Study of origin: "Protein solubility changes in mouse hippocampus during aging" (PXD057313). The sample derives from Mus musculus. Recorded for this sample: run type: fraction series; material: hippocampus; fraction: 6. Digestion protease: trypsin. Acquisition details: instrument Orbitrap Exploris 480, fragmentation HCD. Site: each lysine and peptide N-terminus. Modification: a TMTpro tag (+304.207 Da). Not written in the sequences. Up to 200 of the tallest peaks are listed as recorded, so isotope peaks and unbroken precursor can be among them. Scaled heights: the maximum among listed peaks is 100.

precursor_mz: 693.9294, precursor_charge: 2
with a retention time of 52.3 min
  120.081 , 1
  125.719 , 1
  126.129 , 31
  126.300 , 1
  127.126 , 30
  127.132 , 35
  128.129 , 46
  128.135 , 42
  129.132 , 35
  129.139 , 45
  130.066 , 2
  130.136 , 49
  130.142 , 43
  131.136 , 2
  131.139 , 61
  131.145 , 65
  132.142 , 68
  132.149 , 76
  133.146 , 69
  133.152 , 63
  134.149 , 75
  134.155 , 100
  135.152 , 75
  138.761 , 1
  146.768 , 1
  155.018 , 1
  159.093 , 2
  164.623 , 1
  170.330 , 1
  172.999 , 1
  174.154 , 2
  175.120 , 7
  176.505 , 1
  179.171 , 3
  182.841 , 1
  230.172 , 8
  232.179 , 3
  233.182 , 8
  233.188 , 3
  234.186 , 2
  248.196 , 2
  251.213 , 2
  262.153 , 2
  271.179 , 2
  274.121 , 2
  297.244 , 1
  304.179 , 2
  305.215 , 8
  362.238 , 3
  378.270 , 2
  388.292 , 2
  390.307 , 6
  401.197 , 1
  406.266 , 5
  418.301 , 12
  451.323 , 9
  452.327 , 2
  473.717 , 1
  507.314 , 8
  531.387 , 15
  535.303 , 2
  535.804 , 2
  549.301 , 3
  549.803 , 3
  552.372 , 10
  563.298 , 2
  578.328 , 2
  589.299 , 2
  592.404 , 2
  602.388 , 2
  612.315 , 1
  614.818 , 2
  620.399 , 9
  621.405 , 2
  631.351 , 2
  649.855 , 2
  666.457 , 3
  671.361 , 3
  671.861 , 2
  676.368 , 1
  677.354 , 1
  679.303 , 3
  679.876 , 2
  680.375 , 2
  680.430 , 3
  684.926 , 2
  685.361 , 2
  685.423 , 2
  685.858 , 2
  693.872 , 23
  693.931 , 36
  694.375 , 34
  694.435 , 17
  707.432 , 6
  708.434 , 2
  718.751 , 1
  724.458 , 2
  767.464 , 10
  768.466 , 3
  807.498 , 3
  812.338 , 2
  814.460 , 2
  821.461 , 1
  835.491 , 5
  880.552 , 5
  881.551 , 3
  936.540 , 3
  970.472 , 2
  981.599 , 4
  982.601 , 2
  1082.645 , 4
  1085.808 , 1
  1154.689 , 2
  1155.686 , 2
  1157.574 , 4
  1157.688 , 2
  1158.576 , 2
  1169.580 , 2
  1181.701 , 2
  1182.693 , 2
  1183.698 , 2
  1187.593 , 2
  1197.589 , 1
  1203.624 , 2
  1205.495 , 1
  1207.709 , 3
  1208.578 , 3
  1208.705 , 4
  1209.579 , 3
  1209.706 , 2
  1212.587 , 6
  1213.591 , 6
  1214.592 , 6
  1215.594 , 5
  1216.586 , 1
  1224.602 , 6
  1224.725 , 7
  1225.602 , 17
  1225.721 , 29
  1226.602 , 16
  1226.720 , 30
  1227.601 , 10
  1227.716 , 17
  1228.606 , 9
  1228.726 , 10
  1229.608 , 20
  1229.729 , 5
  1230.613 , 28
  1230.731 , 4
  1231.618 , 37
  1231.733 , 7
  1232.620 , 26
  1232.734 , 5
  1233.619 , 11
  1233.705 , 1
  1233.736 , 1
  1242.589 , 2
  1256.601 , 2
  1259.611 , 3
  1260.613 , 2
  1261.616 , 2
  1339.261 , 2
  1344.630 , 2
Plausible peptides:
#1 TTLSQTK 0.99
Modifications: only the fixed ones; Calculated mass: 1385.8375 Da; Error: +4.8 ppm
Matched peaks: 451.323 y1, 552.372 y2, 680.430 y3, 767.464 y4, 880.552 y5, 981.599 y6, 406.266 b1, 507.314 b2, 620.399 b3, 707.432 b4, 835.491 b5, 936.540 b6, 602.388 b3-H2O, 378.270 a1, 592.404 a3, 807.498 a5, 684.926 p-H2O++, 693.931 p++, 305.215 cleaved tag, 126.129 tag reporter, 127.126 tag reporter, 127.132 tag reporter, 128.129 tag reporter, 128.135 tag reporter, 129.132 tag reporter, 129.139 tag reporter, 130.136 tag reporter, 130.142 tag reporter, 131.136 tag reporter, 131.139 tag reporter, 131.145 tag reporter, 132.142 tag reporter, 132.149 tag reporter, 133.146 tag reporter, 133.152 tag reporter, 134.149 tag reporter, 134.155 tag reporter, 135.152 tag reporter, 452.327 y1 isotope, 621.405 b3 isotope, 685.423 p-H2O++ isotope, 694.435 p++ isotope, 708.434 b4 isotope, 768.466 y4 isotope, 881.551 y5 isotope, 982.601 y6 isotope